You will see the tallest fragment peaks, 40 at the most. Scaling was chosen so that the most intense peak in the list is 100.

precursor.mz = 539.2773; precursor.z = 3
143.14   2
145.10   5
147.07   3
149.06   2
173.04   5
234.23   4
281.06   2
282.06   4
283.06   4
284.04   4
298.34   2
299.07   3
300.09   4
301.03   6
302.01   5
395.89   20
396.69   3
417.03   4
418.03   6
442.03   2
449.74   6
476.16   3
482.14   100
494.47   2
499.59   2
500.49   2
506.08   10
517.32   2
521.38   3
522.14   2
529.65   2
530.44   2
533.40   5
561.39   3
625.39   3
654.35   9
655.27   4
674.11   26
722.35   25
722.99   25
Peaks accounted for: y9++ or y14+++ at 482.14, y13++ at 674.11, y14++ at 722.35, y7++ at 395.89, b7 at 654.35, b2 at 173.04, a2 at 145.10, y2 at 234.23, b7 isotope at 655.27, y1 at 147.07, y5 at 561.39, y12++ at 625.39
Interpretation: ATPPAESGDTKDVISK - secure
Elemental formula: C68H114N18O27; Precursor neutral mass: 1614.810 Da; Stretches of unproven order: A1-T2, A5-S7, G8-D9, T10-K11, D12-I14

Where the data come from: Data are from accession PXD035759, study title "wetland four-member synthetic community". Sample details: organism: Ruminiclostridium cellulolyticum + Desulfovibrio vulgaris + Methanospirillum hungatei + Methanosaeta concilii; strain: H10 + Hildenborough + JF-1 + GP6; material: cells (quad-culture cell pellet); medium: modified VM medium with 10 g/L cellulose. Protein digestion was performed with trypsin. Spectra were recorded on LTQ Orbitrap Elite using HCD fragmentation. Low-resolution MS/MS; allow 0.5 m/z on fragment masses.